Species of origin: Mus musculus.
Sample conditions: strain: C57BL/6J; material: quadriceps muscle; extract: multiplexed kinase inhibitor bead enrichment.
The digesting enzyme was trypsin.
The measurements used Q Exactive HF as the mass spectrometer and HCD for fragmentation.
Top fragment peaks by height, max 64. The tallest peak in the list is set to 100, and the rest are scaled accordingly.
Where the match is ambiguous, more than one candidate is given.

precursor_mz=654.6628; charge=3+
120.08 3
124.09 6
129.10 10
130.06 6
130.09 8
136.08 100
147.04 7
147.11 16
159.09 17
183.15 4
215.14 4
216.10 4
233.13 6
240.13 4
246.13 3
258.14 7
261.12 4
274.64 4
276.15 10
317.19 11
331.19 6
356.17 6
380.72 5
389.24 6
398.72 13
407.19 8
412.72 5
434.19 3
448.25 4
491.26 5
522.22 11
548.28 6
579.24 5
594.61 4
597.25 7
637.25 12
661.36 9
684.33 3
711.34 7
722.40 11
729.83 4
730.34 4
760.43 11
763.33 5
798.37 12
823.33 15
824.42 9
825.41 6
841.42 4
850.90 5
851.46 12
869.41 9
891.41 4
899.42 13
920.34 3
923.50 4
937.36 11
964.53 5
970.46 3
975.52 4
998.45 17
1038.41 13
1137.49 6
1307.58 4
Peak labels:
147.11,y1+
276.15,y2+
389.24,y3+
722.40,y6+
851.46,y7+
964.53,y8+
684.33,b6+
798.37,b8+
869.41,b9+
998.45,b10+
129.10,y1-H2O+
130.09,y1-NH3+
258.14,y2-H2O+
841.42,a9+
970.46,a10+
136.08,immonium Y
Likeliest peptide: TRPVDDGGAEIEGYILEK (very strong, 99%)
Modified residues: none | Molecular formula: C85H136N22O31 | Precursor error: -3.9 ppm | Matched intensity: 42% | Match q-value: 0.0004 | From protein: Titin (Ttn, A2ASS6) | Termini: one end was not made by the enzyme